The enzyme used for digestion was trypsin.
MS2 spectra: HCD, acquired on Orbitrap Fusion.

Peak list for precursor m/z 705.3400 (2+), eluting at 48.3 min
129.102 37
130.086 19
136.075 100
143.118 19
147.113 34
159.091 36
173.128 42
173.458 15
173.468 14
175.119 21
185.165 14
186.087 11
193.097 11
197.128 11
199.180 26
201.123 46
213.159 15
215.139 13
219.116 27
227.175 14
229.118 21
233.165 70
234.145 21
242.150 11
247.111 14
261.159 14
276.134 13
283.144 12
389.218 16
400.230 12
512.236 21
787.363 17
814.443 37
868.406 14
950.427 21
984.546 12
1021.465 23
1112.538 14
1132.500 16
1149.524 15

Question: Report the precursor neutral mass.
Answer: 1408.665 Da = 2 × (m/z − 1.00728).

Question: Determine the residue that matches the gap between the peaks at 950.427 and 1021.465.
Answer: The residue mass of alanine (A) is 71.037, which matches the gap of 71.038.

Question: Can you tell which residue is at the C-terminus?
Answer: Lysine, written K.

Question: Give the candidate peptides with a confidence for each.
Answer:
- FIQAYFQYDSK, 99%

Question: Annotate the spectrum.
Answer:
- y1-18, 129.102
- y1-17, 130.086
- imm Y, 136.075
- y1, 147.113
- a2, 233.165
- y2, 234.145
- IQ internal, 242.150
- b2, 261.159
- FQ internal, 276.134
- b3, 389.218
- y4, 512.236
- y6, 787.363
- y7, 950.427
- y8, 1021.465
- y9-17, 1132.500
- y9, 1149.524

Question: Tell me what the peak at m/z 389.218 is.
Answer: m/z 389.218: b3, the first 3 residues (FIQ), charge 1+.